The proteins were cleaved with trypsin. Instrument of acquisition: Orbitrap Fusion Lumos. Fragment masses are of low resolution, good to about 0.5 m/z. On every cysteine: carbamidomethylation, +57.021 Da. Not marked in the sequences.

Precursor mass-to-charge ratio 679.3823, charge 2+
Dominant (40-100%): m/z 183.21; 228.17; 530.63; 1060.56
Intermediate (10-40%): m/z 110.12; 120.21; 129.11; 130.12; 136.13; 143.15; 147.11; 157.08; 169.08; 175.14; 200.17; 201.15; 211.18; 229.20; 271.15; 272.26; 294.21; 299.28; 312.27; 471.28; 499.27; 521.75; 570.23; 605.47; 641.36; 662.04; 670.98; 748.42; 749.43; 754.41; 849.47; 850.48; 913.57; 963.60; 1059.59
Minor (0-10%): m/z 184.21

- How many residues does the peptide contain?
  Residues: 13.

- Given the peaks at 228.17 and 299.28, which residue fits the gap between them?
  The distance between the peaks is 71.11, which fits the residue mass of alanine (A), 71.04.

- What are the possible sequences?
  VGAAPLTAFNQIR - 99%

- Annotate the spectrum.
  y1 175.14, y6 748.42, y7 849.47, y9 1059.59, y9(2+) 530.63, b2 157.08, b3 228.17, b4 299.28, a2 129.11, a3 200.17, a4 or y2-NH3 271.15, F immonium 120.21

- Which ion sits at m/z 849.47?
  For m/z 849.47, the assignment is y7: the last 7 residues (TAFNQIR), charge 1+.

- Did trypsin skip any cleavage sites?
  No site was missed.